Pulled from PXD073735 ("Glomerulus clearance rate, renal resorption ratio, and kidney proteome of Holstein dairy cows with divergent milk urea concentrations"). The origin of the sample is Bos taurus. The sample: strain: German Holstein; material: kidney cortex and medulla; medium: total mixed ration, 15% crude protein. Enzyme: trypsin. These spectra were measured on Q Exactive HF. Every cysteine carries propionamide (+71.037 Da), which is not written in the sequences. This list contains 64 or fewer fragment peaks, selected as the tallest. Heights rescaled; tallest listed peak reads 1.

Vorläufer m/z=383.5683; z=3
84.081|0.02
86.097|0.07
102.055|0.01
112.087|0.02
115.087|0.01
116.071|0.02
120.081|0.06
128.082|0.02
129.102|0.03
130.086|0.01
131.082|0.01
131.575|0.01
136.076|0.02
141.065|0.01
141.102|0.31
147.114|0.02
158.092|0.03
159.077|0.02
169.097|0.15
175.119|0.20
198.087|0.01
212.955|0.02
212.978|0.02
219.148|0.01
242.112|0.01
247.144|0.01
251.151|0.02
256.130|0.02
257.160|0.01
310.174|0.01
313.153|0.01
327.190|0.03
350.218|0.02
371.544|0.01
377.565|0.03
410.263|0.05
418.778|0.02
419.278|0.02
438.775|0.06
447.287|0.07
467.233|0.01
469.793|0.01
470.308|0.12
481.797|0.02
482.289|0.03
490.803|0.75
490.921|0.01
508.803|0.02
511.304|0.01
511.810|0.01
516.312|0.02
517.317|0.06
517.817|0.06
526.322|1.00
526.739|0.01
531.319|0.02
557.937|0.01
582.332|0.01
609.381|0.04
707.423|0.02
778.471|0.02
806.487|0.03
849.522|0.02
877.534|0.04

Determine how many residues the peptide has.
The peptide has 11 residues.

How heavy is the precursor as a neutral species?
The value is 1147.683 Da, the product of (m/z − 1.00728) and 3.

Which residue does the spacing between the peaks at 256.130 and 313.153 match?
Between the peaks lies a gap of 57.023, matching glycine (G), for which the residue mass is 57.021.

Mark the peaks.
175.119 (y1), 470.308 (y4), 418.778 (y7(2+)), 447.287 (y8(2+)), 490.803 (y9(2+)), 526.322 (y10(2+)), 169.097 (b2), 256.130 (b3), 313.153 (b4), 158.092 (y1-17), 257.160 (y2-17), 609.381 (y5-17), 410.263 (y7-17(2+)), 438.775 (y8-17(2+)), 481.797 (y9-18(2+)), 482.289 (y9-17(2+)), 517.317 (y10-18(2+)), 141.102 (a2), 377.565 (prec-18(3+)), 131.082 (int AS-28), 141.065 (int AS-18), 159.077 (int AS), 242.112 (int SGP), 86.097 (Imm-L/I), 112.087 (Imm-R-17), 419.278 (y7(2+)+i), 517.817 (y10-18(2+)+i)

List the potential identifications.
PASGPLRPVVR
Estimated confidence: almost certain

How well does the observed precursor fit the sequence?
Theoretical m/z = 383.5681, thus error = +0.4 ppm.

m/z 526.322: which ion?
m/z 526.322 is due to y10(2+), that is, the last 10 residues (ASGPLRPVVR), charge 2+.

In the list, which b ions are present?
b2, b3 and b4.